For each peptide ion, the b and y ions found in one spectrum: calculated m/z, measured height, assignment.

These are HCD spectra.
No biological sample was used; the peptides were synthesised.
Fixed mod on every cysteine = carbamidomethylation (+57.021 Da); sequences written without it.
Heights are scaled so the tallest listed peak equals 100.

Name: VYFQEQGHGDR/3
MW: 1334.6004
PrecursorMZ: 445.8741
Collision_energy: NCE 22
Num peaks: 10
175.12 1 y1
263.14 12 b2
347.17 2 y3
399.68 3 y7++
463.71 8 y8++
537.24 100 y9++
541.25 3 y5
618.77 32 y10++
669.31 2 y6
798.35 6 y7

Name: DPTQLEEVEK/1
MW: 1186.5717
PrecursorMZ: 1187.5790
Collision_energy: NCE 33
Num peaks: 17
147.11 7 y1
213.09 10 b2
276.16 17 y2
314.13 18 b3
375.22 16 y3
442.19 88 b4
504.27 47 y4
555.28 82 b5
633.31 43 y5
684.32 72 b6
746.39 42 y6
813.36 100 b7
874.45 13 y7
912.43 37 b8
975.50 15 y8
1041.47 8 b9
1072.55 72 y9

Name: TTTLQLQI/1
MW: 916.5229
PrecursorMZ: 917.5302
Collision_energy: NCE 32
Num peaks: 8
203.10 36 b2
260.16 56 y2
304.15 71 b3
373.24 31 y3
417.23 82 b4
501.30 11 y4
545.29 100 b5
658.38 73 b6

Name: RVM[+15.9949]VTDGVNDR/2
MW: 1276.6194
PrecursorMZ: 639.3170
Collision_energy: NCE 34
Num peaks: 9
175.12 60 y1
560.28 100 y5
603.33 4 b5
675.31 12 y6
718.36 32 b6
775.38 4 b7
776.35 8 y7
1022.46 4 y9
1103.52 8 b10

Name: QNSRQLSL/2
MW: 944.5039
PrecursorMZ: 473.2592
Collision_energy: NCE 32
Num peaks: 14
132.10 80 y1
219.13 100 y2
243.11 5 b2
307.65 15 b5++
364.20 10 b6++
407.71 65 b7++
460.28 2 y4
486.24 50 b4
614.30 43 b5
616.38 10 y5
703.41 75 y6
727.38 32 b6
814.42 20 b7
817.45 48 y7